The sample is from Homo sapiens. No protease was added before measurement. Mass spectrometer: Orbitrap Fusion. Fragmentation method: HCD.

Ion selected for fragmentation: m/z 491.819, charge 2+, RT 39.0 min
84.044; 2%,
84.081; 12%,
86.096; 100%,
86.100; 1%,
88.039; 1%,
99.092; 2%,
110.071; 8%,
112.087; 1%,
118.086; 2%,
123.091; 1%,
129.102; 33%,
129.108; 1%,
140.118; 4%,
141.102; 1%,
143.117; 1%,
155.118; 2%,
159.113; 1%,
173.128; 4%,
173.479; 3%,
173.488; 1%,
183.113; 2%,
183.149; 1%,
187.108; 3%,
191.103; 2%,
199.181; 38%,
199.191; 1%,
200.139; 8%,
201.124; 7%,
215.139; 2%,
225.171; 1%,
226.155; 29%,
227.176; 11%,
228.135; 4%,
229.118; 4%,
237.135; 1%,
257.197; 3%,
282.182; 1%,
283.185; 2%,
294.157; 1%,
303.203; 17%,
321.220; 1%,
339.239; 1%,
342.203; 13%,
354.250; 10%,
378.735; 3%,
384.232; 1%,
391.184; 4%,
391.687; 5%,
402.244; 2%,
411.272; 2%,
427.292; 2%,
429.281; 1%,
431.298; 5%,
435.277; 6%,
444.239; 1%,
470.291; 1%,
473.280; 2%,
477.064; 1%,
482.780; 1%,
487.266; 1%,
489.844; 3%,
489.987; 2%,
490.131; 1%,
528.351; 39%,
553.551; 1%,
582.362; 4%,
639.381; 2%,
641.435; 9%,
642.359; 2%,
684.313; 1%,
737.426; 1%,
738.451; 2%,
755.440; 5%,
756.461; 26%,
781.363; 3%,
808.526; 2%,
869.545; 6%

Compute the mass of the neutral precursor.
Taking the proton mass 1.00728 off the m/z and then multiplying by 2 gives 981.623 Da.

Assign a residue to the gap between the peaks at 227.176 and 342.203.
With a residue mass of 115.027, aspartate (D) matches the gap of 115.027.

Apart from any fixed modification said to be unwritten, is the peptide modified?
No modifications to list.

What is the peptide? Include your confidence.
IIDIPKKGV [0.99]

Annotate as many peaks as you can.
K-17 immonium 84.08; L/I immonium 86.10; D immonium 88.04; y1 118.09; a2 199.18; ID-28 internal 201.12; PK internal 226.16; b2 227.18; ID internal 229.12; KK internal 257.20; y3 303.20; y6(2+) 321.22; IPK internal 339.24; b3 342.20; PKK internal 354.25; y7(2+) 378.74; PKKG internal 411.27; y4 431.30; y8(2+) 435.28; y5 528.35; y6 641.44; y7-18 738.45; y7 756.46; b7 808.53; y8 869.55

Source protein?
E3 ubiquitin-protein ligase RNF146 (RNF146, Q9NTX7), residues 170 to 178.